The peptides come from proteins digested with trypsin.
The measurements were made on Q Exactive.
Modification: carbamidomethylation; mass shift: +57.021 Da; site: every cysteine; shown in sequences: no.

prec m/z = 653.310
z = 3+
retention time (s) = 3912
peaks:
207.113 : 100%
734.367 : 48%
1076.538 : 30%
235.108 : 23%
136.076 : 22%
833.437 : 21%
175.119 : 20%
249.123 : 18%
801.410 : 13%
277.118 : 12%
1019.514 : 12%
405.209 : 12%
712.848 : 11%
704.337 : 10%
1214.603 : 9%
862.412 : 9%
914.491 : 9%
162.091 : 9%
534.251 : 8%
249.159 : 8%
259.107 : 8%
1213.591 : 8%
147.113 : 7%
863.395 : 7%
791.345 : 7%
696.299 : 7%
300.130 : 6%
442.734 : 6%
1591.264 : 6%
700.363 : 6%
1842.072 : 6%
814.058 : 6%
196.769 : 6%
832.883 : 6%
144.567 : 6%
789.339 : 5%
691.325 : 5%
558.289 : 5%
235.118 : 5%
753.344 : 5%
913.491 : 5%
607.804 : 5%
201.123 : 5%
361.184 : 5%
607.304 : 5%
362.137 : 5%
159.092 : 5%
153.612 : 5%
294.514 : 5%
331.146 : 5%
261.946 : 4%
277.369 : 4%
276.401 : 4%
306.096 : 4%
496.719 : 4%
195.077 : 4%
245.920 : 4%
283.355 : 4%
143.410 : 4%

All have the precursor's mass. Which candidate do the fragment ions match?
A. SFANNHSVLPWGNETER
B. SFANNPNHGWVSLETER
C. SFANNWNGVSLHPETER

The answer is B. The counts of b and y ions that match are 6 for A, 12 for B and 6 for C.

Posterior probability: 0.99
Peak annotations:
175.119 → y1 +R
405.209 → y3 +TE
534.251 → y4 +E
734.367 → y6 +SL
833.437 → y7 +V
1019.514 → y8 +W
1076.538 → y9 +G
1213.591 → y10 +H
607.304 → y10^2
862.412 → y15^2
235.108 → b2 +SF
712.848 → b13^2
207.113 → a2
201.123 → int SL
300.130 → int ANN
159.092 → imm. W
607.804 → y10^2 isotope
1214.603 → y10 isotope